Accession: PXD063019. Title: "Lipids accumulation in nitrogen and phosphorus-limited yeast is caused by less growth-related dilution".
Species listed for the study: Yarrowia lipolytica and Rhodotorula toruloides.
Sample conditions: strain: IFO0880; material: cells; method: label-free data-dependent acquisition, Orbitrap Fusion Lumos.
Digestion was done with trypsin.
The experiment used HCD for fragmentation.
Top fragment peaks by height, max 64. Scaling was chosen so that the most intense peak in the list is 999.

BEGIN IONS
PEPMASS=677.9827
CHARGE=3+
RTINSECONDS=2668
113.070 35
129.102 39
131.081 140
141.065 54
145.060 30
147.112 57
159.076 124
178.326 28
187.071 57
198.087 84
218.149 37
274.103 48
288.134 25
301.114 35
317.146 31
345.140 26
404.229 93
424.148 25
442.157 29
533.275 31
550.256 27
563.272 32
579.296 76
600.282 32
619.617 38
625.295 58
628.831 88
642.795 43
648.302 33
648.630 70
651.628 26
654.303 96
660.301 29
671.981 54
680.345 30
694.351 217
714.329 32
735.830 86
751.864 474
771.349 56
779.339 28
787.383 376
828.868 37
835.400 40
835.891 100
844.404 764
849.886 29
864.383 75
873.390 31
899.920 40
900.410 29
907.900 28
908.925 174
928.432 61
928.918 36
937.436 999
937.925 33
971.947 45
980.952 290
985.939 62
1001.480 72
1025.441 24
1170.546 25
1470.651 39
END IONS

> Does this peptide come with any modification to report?
No, none to report.

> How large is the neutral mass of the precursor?
A neutral mass of 2030.926 Da follows from (m/z − 1.00728) × 3.

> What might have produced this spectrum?
ASGENADMVRPSHFEWAK, high

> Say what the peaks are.
- 129.102: y1-H2O
- 131.081: a2
- 141.065: b2-H2O
- 145.060: SG internal
- 147.112: y1
- 159.076: b2
- 187.071: GE internal
- 198.087: b3-H2O
- 218.149: y2
- 274.103: SGE internal
- 301.114: GEN internal
- 317.146: a4
- 345.140: b4
- 404.229: y3
- 442.157: b5-NH3
- 533.275: y4
- 579.296: y9++
- 625.295: y16+++
- 628.831: y10++
- 654.303: y17+++
- 671.981: p-H2O+++
- 680.345: y5
- 694.351: y11++
- 751.864: y12++
- 787.383: y13++
- 835.400: y14-H2O++
- 835.891: y14-NH3++
- 844.404: y14++
- 899.920: y15-H2O++
- 900.410: y15-NH3++
- 907.900: b16++
- 908.925: y15++
- 928.432: y16-H2O++
- 928.918: y16-NH3++
- 937.436: y16++
- 971.947: y17-H2O++
- 980.952: y17++
- 1001.480: y8